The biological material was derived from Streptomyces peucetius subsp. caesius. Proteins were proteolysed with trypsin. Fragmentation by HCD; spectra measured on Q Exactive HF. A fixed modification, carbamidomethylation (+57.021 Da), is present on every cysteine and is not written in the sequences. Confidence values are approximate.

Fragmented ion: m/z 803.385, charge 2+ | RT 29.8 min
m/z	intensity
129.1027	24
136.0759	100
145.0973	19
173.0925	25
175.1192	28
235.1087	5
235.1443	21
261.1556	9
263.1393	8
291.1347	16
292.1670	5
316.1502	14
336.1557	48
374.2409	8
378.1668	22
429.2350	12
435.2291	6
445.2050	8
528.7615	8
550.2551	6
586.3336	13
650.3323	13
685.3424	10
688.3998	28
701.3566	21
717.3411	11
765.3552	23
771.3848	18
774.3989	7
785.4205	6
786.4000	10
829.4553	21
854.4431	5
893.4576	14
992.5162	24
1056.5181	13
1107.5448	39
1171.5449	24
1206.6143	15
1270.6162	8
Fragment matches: y1+ +R 175.1192, y5+ 650.3323, y6+ +D 765.3552, y7+ +K 893.4576, y8+ +Y 1056.5181, y8++ 528.7615, y10+ +VD 1270.6162, y11++ +Y 717.3411, b2+ +TA 173.0925, b3+ +Y 336.1557, b4+ +V 435.2291, b5+ +D 550.2551, b10+ 1171.5449, y5-CH4SO+ 586.3336, y6-CH4SO+ 701.3566, y7-CH4SO+ 829.4553, y8-CH4SO+ 992.5162, y9-CH4SO+ 1107.5448, y10-CH4SO+ 1206.6143, y11-CH4SO++ 685.3424, a2+ 145.0973, precursor-CH4SO++ 771.3848, int AY 235.1087, int YV-CO 235.1443, int YV 263.1393, int YK 292.1670, int YVD 378.1668, immonium Y 136.0759
Likeliest peptide: TAYVDYKDTNM(ox)LR
Estimated probability: 99%
Not ruled out: none close
Modified residues: oxidation on M11; Calculated mass: 1604.7505 Da; Cleavages seen: 9 of 12; Protein match: Small ribosomal subunit protein bS18 (rpsR, A0ABY6I8E0); Species: Streptomyces peucetius; Order not shown by the fragments: T1-A2, T9-N10, M11-L12